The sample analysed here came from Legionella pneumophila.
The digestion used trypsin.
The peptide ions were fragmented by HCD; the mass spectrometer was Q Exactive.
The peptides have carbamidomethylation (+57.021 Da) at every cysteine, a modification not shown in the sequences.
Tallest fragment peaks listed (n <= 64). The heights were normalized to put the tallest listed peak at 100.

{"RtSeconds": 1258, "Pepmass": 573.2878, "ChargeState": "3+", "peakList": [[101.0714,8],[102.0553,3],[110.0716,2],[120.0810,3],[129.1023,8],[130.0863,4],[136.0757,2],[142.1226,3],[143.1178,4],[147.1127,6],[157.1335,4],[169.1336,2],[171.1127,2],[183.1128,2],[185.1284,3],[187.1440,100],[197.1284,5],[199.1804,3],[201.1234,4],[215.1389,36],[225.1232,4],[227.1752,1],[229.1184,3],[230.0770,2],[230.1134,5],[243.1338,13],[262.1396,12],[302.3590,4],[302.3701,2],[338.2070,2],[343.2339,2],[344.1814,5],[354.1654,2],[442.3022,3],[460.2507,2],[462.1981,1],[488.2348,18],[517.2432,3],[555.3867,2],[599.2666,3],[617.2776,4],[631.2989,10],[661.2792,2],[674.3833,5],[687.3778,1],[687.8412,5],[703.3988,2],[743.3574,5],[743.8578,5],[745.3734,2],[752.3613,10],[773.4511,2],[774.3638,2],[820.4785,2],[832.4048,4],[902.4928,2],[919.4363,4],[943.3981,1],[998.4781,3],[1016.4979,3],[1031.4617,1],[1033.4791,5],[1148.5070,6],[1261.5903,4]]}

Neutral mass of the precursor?
With 1.00728 as the proton mass, (m/z − 1.00728) × 3 = 1716.842 Da.

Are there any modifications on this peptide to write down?
None.

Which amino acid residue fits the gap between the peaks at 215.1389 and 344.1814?
Subtraction gives 129.0425, which matches the residue mass of glutamate (E) (129.0426).

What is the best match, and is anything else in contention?
TIELLDNSSKEPEDK
Confidence: confident, 99%

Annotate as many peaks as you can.
187.1440 is a2 | 215.1389 is b2 | 488.2348 is y4 | 243.1338 is int IE | 262.1396 is y2 | 752.3613 is y13(2+) | 631.2989 is y11(2+) | 129.1023 is y1-H2O | 1148.5070 is y10 | 147.1127 is y1 | 743.8578 is y13-H2O(2+) isotope | 1033.4791 is y9 | 197.1284 is b2-H2O | 743.3574 is y13-H2O(2+) | 687.8412 is y12(2+) | 344.1814 is b3 | 225.1232 is int IE-H2O | 832.4048 is y7 | 919.4363 is y8 | 201.1234 is int LD-CO | 130.0863 is y1-NH3 | 617.2776 is y5 | 1261.5903 is y11 | 517.2432 is y9(2+) | 102.0553 is E immonium | 599.2666 is y5-H2O | 229.1184 is int LD | 199.1804 is int LL-CO | 230.0770 is int DN | 745.3734 is y6 | 227.1752 is int LL

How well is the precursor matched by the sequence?
The m/z should be 573.2879 in theory, so the error is -0.1 ppm.

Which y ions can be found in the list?
y1, y2, y4, y5, y6, y7, y8, y9, y10, y11, y12 and y13.